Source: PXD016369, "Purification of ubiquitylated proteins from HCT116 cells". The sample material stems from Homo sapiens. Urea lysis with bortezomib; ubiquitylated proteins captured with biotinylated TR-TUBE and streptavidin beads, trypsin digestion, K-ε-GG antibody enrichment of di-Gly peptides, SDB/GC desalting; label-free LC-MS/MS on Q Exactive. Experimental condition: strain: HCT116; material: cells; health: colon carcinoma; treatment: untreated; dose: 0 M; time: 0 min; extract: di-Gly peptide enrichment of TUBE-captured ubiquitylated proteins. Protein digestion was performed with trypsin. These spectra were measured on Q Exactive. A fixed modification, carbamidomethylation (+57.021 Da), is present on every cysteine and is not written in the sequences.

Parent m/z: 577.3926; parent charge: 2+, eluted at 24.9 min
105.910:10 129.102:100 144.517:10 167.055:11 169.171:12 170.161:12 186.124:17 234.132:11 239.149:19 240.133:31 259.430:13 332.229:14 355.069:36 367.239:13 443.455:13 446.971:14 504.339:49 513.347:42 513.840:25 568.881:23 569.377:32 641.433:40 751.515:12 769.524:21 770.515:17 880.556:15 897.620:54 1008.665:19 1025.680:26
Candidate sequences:
1. KQKKPLVGKK: 99%
Mods: none
Molecular formula: C53H100N16O12
Monoisotopic mass: 1152.7707 Da
Precursor mass error: -0.0 ppm
Matched intensity: 70%
Protein match: Large ribosomal subunit protein uL4 (RPL4, P36578)
Protein positions: 391-400
Order taken from the database: P5-V7, G8-K9
Explained peaks: 332.229 y3, 641.433 y6, 769.524 y7, 897.620 y8, 1025.680 y9, 513.347 b4, 504.339 b9++, 129.102 y1-H2O, 1008.665 y9-NH3, 239.149 b2-H2O, 240.133 b2-NH3, 367.239 b3-H2O, 568.881 precursor-NH3++, 186.124 int GK, 569.377 precursor-NH3++ isotope